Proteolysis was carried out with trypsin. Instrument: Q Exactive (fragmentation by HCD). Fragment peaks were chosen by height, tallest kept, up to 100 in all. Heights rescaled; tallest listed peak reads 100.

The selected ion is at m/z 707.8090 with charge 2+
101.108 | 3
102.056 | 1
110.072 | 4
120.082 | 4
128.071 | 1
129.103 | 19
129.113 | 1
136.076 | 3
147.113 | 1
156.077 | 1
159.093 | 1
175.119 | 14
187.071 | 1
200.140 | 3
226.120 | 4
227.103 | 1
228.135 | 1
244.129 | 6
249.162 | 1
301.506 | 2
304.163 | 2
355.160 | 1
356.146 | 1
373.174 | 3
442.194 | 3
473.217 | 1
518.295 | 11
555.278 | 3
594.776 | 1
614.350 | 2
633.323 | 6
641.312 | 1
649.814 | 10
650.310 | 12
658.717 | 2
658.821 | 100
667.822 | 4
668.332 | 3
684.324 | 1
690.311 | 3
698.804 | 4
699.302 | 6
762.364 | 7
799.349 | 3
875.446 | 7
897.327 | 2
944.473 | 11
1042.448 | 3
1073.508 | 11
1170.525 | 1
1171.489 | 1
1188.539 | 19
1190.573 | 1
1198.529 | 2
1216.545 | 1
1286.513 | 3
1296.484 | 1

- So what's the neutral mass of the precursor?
  First m/z − 1.00728, then × 2: 1413.603 Da.

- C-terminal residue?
  R (arginine).

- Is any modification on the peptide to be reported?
  Yes, the peptide bears phosphorylation on S4.

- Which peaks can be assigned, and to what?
  y_1+ at 175.12 | y_2+ at 304.16 | y_4+ at 518.30 | y_5+ at 633.32 | y_6+ at 762.36 | y_7+ at 875.45 | y_8+ at 1042.45 | y_9+ at 1171.49 | y_10+ at 1286.51 | b_2+ at 244.13 | b_3+ at 373.17 | b_7+ at 897.33 | y_8-H3PO4+ at 944.47 | y_9-H3PO4+ at 1073.51 | y_10-H3PO4+ at 1188.54 | y_10-H3PO4++ at 594.78 | b_2-H2O+ at 226.12 | b_2-NH3+ at 227.10 | b_3-H2O+ at 355.16 | b_3-NH3+ at 356.15 | b_4-H3PO4+ at 442.19 | b_5-H3PO4+ at 555.28 | b_6-H3PO4+ at 684.32 | b_7-H3PO4+ at 799.35 | a_1+ at 101.11 | precursor-H3PO4++ at 658.82 | precursor-H2O++ at 698.80 | precursor-NH3++ at 699.30 | imm E at 102.06 | imm R at 129.11

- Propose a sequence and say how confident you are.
  #1 KDES(ph)LEDTLER: 99%

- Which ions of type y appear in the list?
  y1, y2, y4, y5, y6, y7, y8, y9 and y10.